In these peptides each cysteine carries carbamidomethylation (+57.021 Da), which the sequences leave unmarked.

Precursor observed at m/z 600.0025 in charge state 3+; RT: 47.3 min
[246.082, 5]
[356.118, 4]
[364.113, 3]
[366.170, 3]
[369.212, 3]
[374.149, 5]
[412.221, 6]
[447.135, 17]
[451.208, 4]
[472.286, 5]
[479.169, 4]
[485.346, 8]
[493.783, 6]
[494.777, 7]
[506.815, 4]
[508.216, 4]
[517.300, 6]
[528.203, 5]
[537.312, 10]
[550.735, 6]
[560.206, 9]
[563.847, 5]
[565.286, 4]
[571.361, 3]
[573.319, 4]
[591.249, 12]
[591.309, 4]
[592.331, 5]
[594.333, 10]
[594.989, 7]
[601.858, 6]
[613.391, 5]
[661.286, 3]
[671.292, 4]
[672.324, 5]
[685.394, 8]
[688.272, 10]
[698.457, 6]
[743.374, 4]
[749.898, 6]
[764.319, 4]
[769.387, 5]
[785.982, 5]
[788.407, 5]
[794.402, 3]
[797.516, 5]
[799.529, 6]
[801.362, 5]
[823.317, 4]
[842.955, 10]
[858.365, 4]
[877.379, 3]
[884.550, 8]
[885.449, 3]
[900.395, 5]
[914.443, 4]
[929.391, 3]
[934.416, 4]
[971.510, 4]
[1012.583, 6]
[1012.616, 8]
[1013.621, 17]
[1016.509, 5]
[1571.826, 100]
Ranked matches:
1. IIN[+0.9840]SDEIQSVVNPIKK (confidence 80%)
2. other (confidence 20%)
Assignments:
447.14 N[+0.9840]SDE internal
485.35 y4
506.82 y9++
594.33 precursor-NH3+++
685.39 y12++
698.46 y6
797.52 y7
842.96 y15++
884.55 y8
914.44 b8
1012.62 y9
1571.83 y14

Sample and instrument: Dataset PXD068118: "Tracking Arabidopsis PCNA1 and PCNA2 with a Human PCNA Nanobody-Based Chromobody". The sample under study is from Arabidopsis thaliana. Sample conditions: material: flower buds; genotype: pPCNA1-PCNA1-TagRFP expressing; treatment: pull-down with RFP-Trap; extract: formaldehyde cross-linked RFP-Trap immunoprecipitate. The proteins underwent trypsin digestion. The measurements were made on timsTOF Pro 2.